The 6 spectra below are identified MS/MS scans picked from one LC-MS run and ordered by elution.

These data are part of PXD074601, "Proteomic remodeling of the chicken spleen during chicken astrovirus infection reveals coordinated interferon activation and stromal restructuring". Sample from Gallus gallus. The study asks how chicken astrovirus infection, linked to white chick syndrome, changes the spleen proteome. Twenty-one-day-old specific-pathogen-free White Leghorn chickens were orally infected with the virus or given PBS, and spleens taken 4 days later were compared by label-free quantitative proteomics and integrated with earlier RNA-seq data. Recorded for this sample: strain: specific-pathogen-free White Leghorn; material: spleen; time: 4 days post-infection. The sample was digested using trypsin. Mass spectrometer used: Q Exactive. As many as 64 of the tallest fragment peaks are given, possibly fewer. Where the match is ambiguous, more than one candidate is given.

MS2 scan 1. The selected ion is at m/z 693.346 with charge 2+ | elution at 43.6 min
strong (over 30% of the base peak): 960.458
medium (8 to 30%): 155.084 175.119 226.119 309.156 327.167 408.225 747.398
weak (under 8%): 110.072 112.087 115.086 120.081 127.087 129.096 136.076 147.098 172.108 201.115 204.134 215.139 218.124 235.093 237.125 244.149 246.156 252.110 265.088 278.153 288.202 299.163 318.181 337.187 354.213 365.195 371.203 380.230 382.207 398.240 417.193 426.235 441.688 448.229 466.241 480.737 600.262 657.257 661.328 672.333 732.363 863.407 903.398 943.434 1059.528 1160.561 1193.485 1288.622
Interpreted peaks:
  175.119 y1
  661.328 y6
  732.363 y7
  863.407 y8
  960.458 y9
  480.737 y9++
  1059.528 y10
  1288.622 y13
  155.084 b2
  226.119 b3
  327.167 b4
  426.235 b5
  943.434 y9-NH3
  309.156 b4-H2O
  408.225 b5-H2O
  127.087 a2
  398.240 a5
  112.087 Imm-R-NH3
Ranking:
  PGATVPMAPSNSTR - high

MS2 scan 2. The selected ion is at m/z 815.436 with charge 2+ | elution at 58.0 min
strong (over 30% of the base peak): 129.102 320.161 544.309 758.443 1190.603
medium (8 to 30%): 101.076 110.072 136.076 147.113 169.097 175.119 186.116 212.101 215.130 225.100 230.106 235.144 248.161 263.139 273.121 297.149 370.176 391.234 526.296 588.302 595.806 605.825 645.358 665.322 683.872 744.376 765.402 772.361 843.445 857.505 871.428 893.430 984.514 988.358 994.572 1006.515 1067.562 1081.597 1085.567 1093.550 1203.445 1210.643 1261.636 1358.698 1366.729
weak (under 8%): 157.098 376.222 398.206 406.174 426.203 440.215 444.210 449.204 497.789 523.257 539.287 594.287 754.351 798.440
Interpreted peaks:
  147.113 y1
  248.161 y2
  376.222 y3
  544.309 y5
  645.358 y6
  758.443 y7
  857.505 y8
  994.572 y9
  497.789 y9++
  1081.597 y10
  1210.643 y11
  605.825 y11++
  1366.729 y13
  683.872 y13++
  765.402 y14++
  263.139 b2
  320.161 b3
  772.361 b7
  871.428 b8
  984.514 b9
  1085.567 b10
  129.102 y1-H2O
  526.296 y5-H2O
  754.351 b7-H2O
  1067.562 b10-H2O
  235.144 a2
  157.098 internal-GV
  169.097 internal-PA
  225.100 internal-SH
  398.206 internal-TPAQ
  449.204 internal-YGVE
  110.072 Imm-H
  136.076 Imm-Y
Ranking:
  VYGVESHVLTPAQTK isolated at M+1 - high

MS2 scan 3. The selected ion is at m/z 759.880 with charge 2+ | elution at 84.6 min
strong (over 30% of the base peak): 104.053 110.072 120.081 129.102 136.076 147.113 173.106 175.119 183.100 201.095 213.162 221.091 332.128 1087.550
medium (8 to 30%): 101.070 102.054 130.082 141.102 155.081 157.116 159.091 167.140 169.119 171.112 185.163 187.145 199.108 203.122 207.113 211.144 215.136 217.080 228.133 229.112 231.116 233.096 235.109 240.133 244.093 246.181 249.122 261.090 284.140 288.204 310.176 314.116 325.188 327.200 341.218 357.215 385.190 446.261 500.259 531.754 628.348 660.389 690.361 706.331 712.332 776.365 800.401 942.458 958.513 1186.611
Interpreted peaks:
  147.113 y1
  246.181 y2
  446.261 y4
  958.513 y9
  1087.550 y10
  1186.611 y11
  332.128 b3
  129.102 y1-H2O
  357.215 y3-H2O
  314.116 b3-H2O
  102.054 a1
  104.053 Imm-M
Ranking:
  EAMVEANEVVAEVK isolated at M+1 - fairly high

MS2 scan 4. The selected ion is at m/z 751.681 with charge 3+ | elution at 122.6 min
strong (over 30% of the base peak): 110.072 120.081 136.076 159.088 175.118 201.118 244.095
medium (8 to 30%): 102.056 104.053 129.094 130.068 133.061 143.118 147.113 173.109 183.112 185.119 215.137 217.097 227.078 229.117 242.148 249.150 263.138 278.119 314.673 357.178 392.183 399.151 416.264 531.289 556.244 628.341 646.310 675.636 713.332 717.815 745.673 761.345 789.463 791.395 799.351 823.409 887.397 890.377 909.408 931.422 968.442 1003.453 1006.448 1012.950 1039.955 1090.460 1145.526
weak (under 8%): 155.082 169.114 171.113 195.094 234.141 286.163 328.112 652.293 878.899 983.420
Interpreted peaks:
  175.118 y1
  416.264 y3
  531.289 y4
  646.310 y5
  761.345 y6
  890.377 y7
  1090.460 y9
  823.409 b7
  799.351 y13-H2O++
  745.673 precursor-NH3+++
  357.178 internal-DIQ
  102.056 Imm-E
  110.072 Imm-H
Ranking:
  ASDLLHWPLEAEEDDDIQR isolated at M+1 - fairly high

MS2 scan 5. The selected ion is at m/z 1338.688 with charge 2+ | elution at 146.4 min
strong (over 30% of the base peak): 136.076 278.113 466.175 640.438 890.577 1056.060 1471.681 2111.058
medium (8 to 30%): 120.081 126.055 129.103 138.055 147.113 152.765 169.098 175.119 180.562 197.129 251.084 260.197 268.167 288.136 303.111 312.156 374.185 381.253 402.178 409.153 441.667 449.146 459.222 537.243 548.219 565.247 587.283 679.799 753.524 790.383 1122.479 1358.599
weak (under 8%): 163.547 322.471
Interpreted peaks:
  147.113 y1
  260.197 y2
  640.438 y6
  753.524 y7
  890.577 y8
  1056.060 y18++
  278.113 b2
  409.153 b3
  466.175 b4
  565.247 b5
  129.103 y1-H2O
  449.146 b4-NH3
  548.219 b5-NH3
  169.098 internal-PA
  197.129 internal-VP
  268.167 internal-PAV
  288.136 internal-MGV
  303.111 internal-NMG
  312.156 internal-PVD
  381.253 internal-LPAV
  402.178 internal-NMGV
  459.222 internal-PVDF
  587.283 internal-PVDFQ
  120.081 Imm-F
  136.076 Imm-Y
Ranking:
  YNMGVPVDFQQYEDVHLPAVILK isolated at M+1 - fairly high

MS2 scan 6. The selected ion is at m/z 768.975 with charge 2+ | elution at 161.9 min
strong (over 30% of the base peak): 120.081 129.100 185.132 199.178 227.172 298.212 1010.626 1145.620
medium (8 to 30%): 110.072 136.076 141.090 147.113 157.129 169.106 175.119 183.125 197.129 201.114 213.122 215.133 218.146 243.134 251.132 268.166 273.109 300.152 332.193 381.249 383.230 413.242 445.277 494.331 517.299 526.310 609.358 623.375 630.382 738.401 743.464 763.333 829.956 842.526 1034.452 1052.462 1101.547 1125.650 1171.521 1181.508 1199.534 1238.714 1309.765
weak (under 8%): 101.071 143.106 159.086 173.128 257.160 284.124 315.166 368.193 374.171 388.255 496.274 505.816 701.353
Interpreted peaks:
  147.113 y1
  388.255 y3
  517.299 y4
  630.382 y5
  743.464 y6
  842.526 y7
  1010.626 y9
  505.816 y9++
  1125.650 y10
  1309.765 y12
  227.172 b2
  298.212 b3
  623.375 b6
  257.160 y2-H2O
  199.178 a2
  268.166 internal-PAV
  284.124 internal-DPA
  381.249 internal-PAVL
  494.331 internal-PAVLL
  101.071 Imm-Q
Ranking:
  LLALDPAVLLELQK isolated at M+1 - high